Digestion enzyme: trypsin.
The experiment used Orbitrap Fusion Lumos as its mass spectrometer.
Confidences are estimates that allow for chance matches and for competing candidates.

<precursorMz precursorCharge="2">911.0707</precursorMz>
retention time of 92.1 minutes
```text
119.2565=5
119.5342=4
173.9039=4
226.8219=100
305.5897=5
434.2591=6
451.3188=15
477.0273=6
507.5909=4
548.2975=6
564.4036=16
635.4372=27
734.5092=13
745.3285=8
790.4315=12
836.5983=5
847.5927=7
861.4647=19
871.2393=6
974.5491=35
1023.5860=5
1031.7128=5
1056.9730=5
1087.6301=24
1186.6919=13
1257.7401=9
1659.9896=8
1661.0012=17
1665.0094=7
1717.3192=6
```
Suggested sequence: (tmtpro)-ENLEALLVALK(tmtpro) [0.99]
PTMs: a TMTpro tag on the N-terminus and a TMTpro tag on K11
Mass error: +0.0 ppm
Bonds covered: 9 of 10
Measured neutral mass: 1820.127 Da
Ion assignments: 434.2591 [b1], 451.3188 [y1], 548.2975 [b2], 564.4036 [y2], 635.4372 [y3], 734.5092 [y4], 790.4315 [b4], 847.5927 [y5], 861.4647 [b5], 974.5491 [b6], 1031.7128 [y7], 1087.6301 [b7], 1186.6919 [b8], 1257.7401 [b9]